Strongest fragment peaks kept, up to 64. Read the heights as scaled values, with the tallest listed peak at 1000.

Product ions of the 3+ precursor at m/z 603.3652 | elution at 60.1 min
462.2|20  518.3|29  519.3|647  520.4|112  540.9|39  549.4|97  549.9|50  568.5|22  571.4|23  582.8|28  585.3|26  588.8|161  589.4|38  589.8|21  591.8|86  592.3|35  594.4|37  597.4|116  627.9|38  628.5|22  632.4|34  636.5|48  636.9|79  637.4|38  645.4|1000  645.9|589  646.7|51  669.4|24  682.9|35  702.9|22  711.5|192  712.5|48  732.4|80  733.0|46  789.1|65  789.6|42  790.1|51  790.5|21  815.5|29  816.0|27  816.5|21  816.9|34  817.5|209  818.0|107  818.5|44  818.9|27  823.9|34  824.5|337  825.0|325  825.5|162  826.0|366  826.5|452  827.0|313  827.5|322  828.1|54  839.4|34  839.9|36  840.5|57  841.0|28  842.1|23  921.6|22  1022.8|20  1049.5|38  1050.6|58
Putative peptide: [TMTpro]-VDIHTARPGIVIGR, 99%
Molecular formula: C74[13C]7H139N23[15N]2O21
Monoisotopic mass: 1807.0753 Da
Explained intensity: 33%
Bonds covered: 4 of 13
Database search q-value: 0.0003
Protein: Small ribosomal subunit protein uS3 (rpsC, A0A291QDP0)
Position in protein: 65-78
Organism: Streptomyces formicae
Precursor neutral mass: 1807.074 Da
Annotation: 645.4 -> y_12^2+, 519.3 -> b_2, 817.5 -> b_13^2+, 711.5 -> y_7, 588.8 -> y_11^2+ or b_8-H2O^2+, 549.4 -> b_7^2+, 712.5 -> y_7 13C, 632.4 -> b_3

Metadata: Sampled organism(s): Streptomyces formicae. Sample details: material: whole-cell biomass; medium: SFM agar; time: 5 days growth. The proteins underwent trypsin digestion. Data were collected with CID fragmentation on Orbitrap Eclipse. Low-resolution MS/MS; allow 0.5 m/z on fragment masses.